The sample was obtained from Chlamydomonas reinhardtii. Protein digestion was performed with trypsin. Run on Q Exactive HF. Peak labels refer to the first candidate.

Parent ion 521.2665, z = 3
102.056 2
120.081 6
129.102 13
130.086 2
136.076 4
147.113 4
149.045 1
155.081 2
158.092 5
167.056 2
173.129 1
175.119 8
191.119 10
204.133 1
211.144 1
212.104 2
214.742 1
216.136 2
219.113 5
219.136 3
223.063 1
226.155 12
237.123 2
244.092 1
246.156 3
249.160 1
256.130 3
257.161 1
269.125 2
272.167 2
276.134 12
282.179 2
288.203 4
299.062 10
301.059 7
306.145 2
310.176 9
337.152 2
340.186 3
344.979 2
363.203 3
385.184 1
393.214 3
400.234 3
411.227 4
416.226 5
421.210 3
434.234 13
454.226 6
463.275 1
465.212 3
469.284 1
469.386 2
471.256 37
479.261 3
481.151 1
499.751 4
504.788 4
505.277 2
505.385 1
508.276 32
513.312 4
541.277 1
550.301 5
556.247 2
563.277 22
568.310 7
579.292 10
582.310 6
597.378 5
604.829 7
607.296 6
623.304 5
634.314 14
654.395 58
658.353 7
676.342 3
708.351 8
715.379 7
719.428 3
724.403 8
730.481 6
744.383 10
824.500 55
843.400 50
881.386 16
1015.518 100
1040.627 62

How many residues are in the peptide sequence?
A total of 13 residues.

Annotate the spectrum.
y1 +K (147.113) | y2 +Y (310.176) | y3 +T (411.227) | y4 +P (508.276) | y5 +D (623.304) | y7 +EE (881.386) | b2 +KQ (257.161) | b4 +DV (471.256) | b5 +P (568.310) | y1-H2O (129.102) | y1-NH3 (130.086) | y3-H2O (393.214) | b2-H2O²⁺ (120.081) | b4-NH3 (454.226) | b5-H2O (550.301) | immonium E (102.056) | immonium Y (136.076)

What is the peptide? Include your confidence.
#1 KQDVPLEEDPTYK [fairly high]

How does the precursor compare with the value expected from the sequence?
A theoretical m/z of 521.2630 puts the error at +6.7 ppm.